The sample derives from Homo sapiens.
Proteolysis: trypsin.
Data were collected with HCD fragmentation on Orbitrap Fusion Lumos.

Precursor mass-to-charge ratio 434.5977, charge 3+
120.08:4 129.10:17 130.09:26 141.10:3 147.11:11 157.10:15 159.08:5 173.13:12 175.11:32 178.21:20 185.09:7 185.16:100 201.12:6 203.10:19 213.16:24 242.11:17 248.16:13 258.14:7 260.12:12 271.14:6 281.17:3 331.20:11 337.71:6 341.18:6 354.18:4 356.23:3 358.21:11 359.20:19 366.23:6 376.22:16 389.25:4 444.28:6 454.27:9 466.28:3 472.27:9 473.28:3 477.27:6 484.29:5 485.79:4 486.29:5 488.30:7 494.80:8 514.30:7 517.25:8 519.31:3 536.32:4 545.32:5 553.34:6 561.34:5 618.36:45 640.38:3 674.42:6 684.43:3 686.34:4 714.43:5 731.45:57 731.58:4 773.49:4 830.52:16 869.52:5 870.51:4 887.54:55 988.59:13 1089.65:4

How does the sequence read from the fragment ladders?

The 3+ precursor at m/z 434.5977 corresponds to a neutral mass of 1300.771 Da.

We read the y series from the C-terminus, starting from water plus a proton (19.018):
y1 147.11: +128.09 = K
y2 248.16: +101.05 = T
y3 376.22: +128.06 = Q
y? 618.36: +242.14 = a gap that may be E + L/I, or K + N (this step gives no order)
y? 731.45: +113.09 = L/I
y? 830.52: +99.07 = V
y? 887.54: +57.02 = G
y? 988.59: +101.05 = T
Subtract the last y ion from the whole peptide (MH+): 313.19 = a gap (residues unknown)

Beginning at a proton (1.007), read the b ions from the N-terminus:
b2 213.16: +212.15 = a gap that may be L/I + V (this step gives no order)
b? 472.27: +259.11 = a gap that may be C(+57.02) + V, or M + Q (this step gives no order)
b? 684.43: +212.16 = a gap that may be L/I + V (this step gives no order)

b 213.16 plus y 988.59 differs from the neutral mass plus two protons by 101.04 = T

Result: [212.15 Da]TTGVL[242.14 Da]QTK, incomplete where a mass is shown. Mass does not tell L from I, so L stands for either.

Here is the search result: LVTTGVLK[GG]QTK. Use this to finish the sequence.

LV accounts for the 212.15 gap (calc. 212.152).
K[GG] accounts for the 242.14 gap (calc. 242.138).
Peptide mass: 1300.771 Da (calculated).

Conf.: 99%
Fragment ions:
y1+: 147.11
y2+: 248.16
y3+: 376.22
y4+: 618.36
y5+: 731.45
y5++: 366.23
y6+: 830.52
y7+: 887.54
y8+: 988.59
y8++: 494.80
y9++: 545.32
b2+: 213.16
b5+: 472.27
b7+: 684.43
y1-H2O+: 129.10
y1-NH3+: 130.09
y3-H2O+: 358.21
y3-NH3+: 359.20
y5-NH3+: 714.43
y7-H2O+: 869.52
y7-NH3+: 870.51
y8-H2O++: 485.79
y9-H2O++: 536.32
b5-H2O+: 454.27
b6-H2O+: 553.34
b9-NH3++: 519.31
a2+: 185.16
internal-GV: 157.10
internal-TG: 159.08
internal-VT-CO: 173.13
internal-TT-CO: 175.11
internal-TT-H2O: 185.09
internal-VT: 201.12
internal-TT: 203.10
internal-TTG-H2O: 242.11
internal-TGV: 258.14
internal-TTG: 260.12
internal-LK[GG]: 356.23
internal-LK[GG]Q: 484.29
y8-H2O++ isotope: 486.29